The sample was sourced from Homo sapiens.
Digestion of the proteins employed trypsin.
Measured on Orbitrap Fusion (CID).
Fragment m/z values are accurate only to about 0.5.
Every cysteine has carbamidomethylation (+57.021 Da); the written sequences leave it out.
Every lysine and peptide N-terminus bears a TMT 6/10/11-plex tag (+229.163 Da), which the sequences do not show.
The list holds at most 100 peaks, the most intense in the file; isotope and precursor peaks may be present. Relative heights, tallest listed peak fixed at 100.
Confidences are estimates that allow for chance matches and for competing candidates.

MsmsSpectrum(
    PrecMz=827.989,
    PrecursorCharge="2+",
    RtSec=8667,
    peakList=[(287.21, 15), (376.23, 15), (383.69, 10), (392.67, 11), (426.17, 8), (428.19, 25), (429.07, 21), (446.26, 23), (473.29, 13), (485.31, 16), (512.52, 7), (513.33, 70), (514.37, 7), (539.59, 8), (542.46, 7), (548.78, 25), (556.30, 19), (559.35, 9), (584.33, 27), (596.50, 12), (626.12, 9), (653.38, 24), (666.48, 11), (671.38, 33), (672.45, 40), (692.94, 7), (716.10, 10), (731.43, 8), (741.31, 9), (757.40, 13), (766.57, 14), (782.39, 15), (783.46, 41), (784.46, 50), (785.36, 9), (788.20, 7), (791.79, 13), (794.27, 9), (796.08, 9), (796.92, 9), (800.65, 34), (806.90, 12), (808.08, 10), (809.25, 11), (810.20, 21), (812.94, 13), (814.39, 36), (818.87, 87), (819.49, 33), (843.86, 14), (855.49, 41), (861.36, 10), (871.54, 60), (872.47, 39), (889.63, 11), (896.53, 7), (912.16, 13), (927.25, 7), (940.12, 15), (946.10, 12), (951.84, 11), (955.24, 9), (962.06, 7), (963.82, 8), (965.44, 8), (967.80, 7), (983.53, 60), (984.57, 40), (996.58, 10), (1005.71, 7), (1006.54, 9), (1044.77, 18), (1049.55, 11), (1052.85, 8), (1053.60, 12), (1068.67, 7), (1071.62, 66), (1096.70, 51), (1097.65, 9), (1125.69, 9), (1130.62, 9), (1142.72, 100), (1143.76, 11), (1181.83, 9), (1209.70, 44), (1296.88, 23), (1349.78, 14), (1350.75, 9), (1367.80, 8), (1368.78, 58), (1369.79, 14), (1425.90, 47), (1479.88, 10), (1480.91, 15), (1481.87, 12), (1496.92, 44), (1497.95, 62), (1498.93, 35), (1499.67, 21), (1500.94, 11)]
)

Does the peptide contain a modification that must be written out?
No modification to report.

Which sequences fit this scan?
GPEASLAQLISALR (0.99)

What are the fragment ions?
287.21 b1; 446.26 y4; 485.31 a3; 513.33 b3; 514.37 b3 isotope; 542.46 y5-NH3; 556.30 a4; 559.35 y5; 584.33 b4; 653.38 b5-H2O; 671.38 b5; 672.45 y6; 784.46 b6; 785.36 b6 isotope; 800.65 y7; 818.87 precursor-H2O²⁺; 855.49 b7; 871.54 y8; 872.47 y8 isotope; 983.53 b8; 1068.67 a9; 1071.62 y10; 1096.70 b9; 1097.65 b9 isotope; 1125.69 y11-NH3; 1142.72 y11; 1143.76 y11 isotope; 1209.70 b10; 1296.88 b11; 1349.78 b12-H2O; 1367.80 b12; 1368.78 y13; 1369.79 y13 isotope; 1480.91 b13; 1481.87 b13 isotope

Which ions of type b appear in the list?
b1, b3, b4, b5, b6, b7, b8, b9, b10, b11, b12 and b13.

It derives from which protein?
Tumor necrosis factor receptor superfamily member 21 (TNFRSF21, O75509), residues 470 to 483.